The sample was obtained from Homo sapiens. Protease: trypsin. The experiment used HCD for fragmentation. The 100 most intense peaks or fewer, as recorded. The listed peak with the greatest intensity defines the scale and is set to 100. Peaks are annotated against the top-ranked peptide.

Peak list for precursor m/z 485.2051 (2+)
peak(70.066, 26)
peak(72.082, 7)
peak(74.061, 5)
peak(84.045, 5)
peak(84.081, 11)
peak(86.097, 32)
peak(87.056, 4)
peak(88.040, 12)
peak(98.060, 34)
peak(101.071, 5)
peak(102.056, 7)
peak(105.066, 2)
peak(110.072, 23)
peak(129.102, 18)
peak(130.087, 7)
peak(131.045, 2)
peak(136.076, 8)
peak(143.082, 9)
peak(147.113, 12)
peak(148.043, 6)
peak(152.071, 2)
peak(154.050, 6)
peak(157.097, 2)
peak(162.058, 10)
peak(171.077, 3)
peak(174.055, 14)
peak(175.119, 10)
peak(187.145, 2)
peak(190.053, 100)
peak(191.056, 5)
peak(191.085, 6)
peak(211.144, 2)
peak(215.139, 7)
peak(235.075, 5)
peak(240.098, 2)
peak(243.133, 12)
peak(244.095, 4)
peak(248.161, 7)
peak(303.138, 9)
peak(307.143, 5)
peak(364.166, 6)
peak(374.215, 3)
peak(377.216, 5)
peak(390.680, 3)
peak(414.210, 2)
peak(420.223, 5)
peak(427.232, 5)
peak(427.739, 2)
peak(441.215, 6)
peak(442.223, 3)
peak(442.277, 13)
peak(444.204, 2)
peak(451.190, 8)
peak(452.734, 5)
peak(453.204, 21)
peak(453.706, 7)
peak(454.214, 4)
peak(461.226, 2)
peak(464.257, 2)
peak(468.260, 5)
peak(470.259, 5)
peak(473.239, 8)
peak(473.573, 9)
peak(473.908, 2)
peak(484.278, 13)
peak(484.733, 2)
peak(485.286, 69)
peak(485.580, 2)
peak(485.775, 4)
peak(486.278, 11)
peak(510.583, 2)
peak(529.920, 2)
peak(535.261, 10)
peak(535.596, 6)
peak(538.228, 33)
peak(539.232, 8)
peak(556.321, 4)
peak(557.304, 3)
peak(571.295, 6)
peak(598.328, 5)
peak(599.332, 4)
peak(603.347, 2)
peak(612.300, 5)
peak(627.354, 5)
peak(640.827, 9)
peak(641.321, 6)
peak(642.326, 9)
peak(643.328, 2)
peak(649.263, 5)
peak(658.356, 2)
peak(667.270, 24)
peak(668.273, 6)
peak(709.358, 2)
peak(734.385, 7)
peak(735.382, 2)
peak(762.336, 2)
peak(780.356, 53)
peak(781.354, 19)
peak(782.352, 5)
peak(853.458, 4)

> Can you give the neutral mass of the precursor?
968.396 Da. Working: subtract the proton mass 1.00728 from the m/z, then multiply by 2.

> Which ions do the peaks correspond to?
imm(E-H2O) 84.045, imm(K-NH3) 84.081, imm(L/I) 86.097, imm(E) 102.056, y1-H2O 129.102, y1-NH3 130.087, y1 147.113, a1 162.058, b1 190.053, b1 iso1 191.056, b2 303.138, y2 307.143, y3 364.166, y7^2 390.680, precursor-CH4SO^2 453.204, precursor-CH4SO^2 iso1 453.706, y5 538.228, y5 iso1 539.232, y6-H2O 649.263, y6 667.270, y6 iso1 668.273, y7-H2O 762.336, y7 780.356, y7 iso1 781.354, y7 iso2 782.352

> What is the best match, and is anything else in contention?
1. (ac)-M(ox)LESSGC(cam)K, high, 99%

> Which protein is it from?
Pleckstrin homology-like domain family A member 1 (PHLDA1, Q8WV24), residues 142 to 149.